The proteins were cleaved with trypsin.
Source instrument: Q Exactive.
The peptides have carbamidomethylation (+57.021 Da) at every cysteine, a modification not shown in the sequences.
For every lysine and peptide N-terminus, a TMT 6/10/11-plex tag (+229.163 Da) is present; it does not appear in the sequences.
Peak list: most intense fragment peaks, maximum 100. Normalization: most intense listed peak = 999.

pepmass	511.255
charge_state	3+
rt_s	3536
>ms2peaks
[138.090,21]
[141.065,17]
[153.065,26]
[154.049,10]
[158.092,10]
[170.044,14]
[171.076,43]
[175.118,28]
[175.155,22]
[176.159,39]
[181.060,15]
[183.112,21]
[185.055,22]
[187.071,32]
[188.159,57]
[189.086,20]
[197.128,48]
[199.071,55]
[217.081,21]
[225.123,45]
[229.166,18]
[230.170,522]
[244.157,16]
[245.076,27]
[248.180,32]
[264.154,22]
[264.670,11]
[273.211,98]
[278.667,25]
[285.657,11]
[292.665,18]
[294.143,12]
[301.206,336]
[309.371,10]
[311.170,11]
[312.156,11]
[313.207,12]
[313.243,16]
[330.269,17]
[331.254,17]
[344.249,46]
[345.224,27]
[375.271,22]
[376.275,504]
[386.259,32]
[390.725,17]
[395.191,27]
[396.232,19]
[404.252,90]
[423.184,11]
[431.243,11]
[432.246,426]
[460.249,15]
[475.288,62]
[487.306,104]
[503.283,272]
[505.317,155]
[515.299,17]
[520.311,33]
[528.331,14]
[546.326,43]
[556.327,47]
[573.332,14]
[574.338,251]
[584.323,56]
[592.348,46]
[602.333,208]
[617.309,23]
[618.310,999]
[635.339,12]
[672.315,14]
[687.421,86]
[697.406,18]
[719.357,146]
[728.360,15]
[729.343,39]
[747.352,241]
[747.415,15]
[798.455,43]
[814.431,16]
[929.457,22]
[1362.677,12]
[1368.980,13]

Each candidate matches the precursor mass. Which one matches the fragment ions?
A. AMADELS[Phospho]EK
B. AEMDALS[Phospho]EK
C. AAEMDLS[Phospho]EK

Answer: A
Matched b and y fragment ions: 8 for A, 5 for B and 5 for C.

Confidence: 0.99
Matched peaks: 376.275 -> y1, 505.317 -> y2, 672.315 -> y3, 301.206 -> b1, 432.246 -> b2, 503.283 -> b3, 618.310 -> b4, 747.352 -> b5, 487.306 -> y2-H2O, 244.157 -> y2-H2O++, 574.338 -> y3-H3PO4, 687.421 -> y4-H3PO4, 729.343 -> b5-H2O, 929.457 -> b7-H3PO4, 273.211 -> a1, 404.252 -> a2, 475.288 -> a3, 719.357 -> a5, 187.071 -> internal AD, 217.081 -> internal DE-CO, 245.076 -> internal DE, 230.170 -> whole tag